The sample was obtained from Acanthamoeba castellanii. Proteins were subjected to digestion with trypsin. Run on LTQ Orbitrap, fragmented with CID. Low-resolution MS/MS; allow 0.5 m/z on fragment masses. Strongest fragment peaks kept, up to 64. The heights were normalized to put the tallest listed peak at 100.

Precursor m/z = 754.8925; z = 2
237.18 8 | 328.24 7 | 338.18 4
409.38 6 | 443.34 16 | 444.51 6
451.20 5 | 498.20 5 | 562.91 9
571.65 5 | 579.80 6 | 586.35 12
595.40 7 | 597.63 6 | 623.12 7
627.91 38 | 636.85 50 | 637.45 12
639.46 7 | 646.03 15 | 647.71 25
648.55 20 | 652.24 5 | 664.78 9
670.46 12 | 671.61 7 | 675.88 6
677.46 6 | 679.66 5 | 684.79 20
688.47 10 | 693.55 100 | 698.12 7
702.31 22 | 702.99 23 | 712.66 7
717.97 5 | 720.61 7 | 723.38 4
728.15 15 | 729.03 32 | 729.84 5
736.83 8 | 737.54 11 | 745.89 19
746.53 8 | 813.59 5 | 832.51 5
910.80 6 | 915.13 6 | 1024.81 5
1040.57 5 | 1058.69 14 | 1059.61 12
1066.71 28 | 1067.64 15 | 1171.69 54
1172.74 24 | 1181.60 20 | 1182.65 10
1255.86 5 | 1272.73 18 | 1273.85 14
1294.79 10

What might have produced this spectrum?
TLLDPHPNAVITMS
Posterior probability: 0.99

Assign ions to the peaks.
- y2, 237.18
- b3, 328.24
- y3, 338.18
- b4, 443.34
- b4 M+1, 444.51
- y4, 451.20
- b11 2+, 586.35
- b12-H2O 2+, 627.91
- b12 2+, 636.85
- b6, 677.46
- b13-H2O 2+, 693.55
- p-H2O 2+, 745.89
- y8, 832.51
- b10-H2O, 1040.57
- b10, 1058.69
- b10 M+1, 1059.61
- y10, 1066.71
- y10 M+1, 1067.64
- b11, 1171.69
- b11 M+1, 1172.74
- y11, 1181.60
- y11 M+1, 1182.65
- b12-NH3, 1255.86
- b12, 1272.73
- b12 M+1, 1273.85
- y12, 1294.79

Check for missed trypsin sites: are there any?
Zero.

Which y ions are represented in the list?
y2, y3, y4, y8, y10, y11 and y12.

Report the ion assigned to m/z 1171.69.
The annotation at m/z 1171.69 is b11, which stands for the first 11 residues (TLLDPHPNAVI), charge 1+.

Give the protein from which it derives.
PQQ enzyme repeat domain containing protein (ACA1_088220, L8GUL7), residues 163 to 176.